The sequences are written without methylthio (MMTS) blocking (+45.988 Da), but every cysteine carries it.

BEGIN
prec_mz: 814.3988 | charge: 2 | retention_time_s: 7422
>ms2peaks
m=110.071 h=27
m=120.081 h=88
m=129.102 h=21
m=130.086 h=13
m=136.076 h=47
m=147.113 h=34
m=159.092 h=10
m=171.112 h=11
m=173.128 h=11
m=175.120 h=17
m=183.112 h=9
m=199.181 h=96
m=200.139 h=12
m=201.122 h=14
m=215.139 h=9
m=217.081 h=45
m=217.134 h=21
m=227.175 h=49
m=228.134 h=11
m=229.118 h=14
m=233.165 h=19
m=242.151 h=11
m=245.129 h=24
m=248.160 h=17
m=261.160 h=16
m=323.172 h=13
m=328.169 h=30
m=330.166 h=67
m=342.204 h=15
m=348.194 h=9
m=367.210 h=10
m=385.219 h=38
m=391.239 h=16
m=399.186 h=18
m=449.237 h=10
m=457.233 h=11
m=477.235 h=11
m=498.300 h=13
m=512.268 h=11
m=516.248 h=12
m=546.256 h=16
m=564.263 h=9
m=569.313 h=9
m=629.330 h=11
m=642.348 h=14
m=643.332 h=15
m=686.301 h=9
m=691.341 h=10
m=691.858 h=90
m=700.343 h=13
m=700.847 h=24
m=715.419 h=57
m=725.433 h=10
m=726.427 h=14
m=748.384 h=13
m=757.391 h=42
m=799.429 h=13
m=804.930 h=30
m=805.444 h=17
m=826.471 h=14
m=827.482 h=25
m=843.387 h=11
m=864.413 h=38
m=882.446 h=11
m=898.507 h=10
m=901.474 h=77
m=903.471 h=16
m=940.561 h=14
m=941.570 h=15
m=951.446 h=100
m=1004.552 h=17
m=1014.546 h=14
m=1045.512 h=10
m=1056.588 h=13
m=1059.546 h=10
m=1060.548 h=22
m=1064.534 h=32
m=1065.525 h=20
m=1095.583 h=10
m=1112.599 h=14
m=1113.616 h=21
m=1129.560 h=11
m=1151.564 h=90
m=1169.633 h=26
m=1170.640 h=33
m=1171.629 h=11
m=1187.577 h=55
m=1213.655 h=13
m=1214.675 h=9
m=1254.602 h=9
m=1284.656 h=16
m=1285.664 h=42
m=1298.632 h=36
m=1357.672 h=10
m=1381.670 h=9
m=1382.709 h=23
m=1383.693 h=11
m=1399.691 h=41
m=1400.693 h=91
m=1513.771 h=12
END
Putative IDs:
- TDLFSISCPGGIMLK (confidence 0.99)
Formula: C71H118N16O21S3; Monoisotopic mass: 1626.7820 Da; Mass error: +0.7 ppm; Backbone bonds with an ion: 9 of 14; Protein: Apolipoprotein M (Apom, P14630); Location: 123-137; Species: Rattus norvegicus; Neutral mass: 1626.783 Da
Fragment annotation:
imm F 120.081
y1-H2O 129.102
y1-NH3 130.086
y1 147.113
b2 217.081
internal-GGI 228.134
b3 330.166
internal-LFS 348.194
y3 391.239
a4 449.237
b4 477.235
b5-H2O 546.256
b5 564.263
internal-PGGIML 569.313
y7 715.419
y8 864.413
y9 951.446
y10 1064.534
y11 1151.564
y12 1298.632

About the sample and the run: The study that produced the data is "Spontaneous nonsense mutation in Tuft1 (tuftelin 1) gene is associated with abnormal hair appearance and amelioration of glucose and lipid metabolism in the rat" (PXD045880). Material from Rattus norvegicus was analysed. Liver powder solubilised in 1% SDS, reduced with TCEP, alkylated with MMTS, SP4 cleanup, Lys-C/trypsin digestion, C18 desalting; 50 cm C18 nanoLC, 120 min gradient, Orbitrap Exploris 480 DDA with FAIMS (-40/-60 V). Sample conditions: strain: BXH6 recombinant inbred; material: liver; genotype: Tuft1 nonsense mutant. The protease here was trypsin. Data were collected with HCD fragmentation on Orbitrap Exploris 480.